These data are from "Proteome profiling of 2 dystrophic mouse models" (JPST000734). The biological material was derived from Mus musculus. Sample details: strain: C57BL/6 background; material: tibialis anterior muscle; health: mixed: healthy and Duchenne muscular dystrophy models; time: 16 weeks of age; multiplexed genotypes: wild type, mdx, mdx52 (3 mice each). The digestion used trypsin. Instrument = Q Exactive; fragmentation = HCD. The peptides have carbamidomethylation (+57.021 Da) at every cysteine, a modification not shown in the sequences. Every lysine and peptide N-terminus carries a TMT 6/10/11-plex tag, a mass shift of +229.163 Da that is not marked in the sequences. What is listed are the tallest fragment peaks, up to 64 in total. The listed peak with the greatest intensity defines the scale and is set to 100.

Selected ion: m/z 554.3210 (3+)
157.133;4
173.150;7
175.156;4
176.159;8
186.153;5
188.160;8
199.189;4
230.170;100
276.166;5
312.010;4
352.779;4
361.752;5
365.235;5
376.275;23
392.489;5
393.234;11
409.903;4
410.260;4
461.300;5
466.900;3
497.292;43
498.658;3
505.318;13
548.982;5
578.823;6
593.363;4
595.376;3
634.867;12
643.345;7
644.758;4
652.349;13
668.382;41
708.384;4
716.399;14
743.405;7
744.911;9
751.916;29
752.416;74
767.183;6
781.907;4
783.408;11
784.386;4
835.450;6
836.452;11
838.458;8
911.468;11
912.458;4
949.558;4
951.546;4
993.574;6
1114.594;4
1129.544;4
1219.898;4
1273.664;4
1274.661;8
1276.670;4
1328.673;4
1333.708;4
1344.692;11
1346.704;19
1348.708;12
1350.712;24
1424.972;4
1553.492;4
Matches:
  YKQDYEK - 98%
Modifications: only the fixed ones
Elemental formula: C68[13C]12H124N13[15N]3O21
Calculated monoisotopic mass: 1659.9441 Da
Intensity explained: 42%
Backbone bonds with an ion: 6 of 6
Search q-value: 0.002
Neutral mass: 1659.941 Da
Residues the ladder does not order: none
Annotation: 230.170 whole tag | 365.235 a1 | 376.275 y1 | 393.234 b1 | 497.292 b4(2+) | 505.318 y2 | 578.823 b5(2+) | 634.867 y6(2+) | 643.345 b6(2+) | 668.382 y3 | 783.408 y4 | 911.468 y5 | 912.458 y5+i | 993.574 b4